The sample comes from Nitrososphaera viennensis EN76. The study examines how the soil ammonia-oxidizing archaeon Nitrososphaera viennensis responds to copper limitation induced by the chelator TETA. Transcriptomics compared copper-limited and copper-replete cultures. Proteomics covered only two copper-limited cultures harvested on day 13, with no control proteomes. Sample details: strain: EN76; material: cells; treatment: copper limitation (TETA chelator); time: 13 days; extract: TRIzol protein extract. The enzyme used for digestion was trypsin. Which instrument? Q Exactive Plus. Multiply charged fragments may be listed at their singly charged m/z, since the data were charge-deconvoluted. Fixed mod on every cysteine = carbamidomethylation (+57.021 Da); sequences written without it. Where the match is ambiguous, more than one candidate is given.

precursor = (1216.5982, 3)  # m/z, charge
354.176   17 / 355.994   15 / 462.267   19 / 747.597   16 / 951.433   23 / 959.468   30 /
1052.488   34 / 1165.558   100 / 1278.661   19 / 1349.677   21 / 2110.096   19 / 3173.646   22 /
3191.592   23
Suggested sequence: ETDNSLSIVPTNTGPAESLAEATAIITSSEGESSLR (tentative)
Neutral mass: 3646.773 Da
Fragment assignments:
462.267 → y4
951.433 → y9
1052.488 → y10
1165.558 → y11
1278.661 → y12
1349.677 → y13
959.468 → b9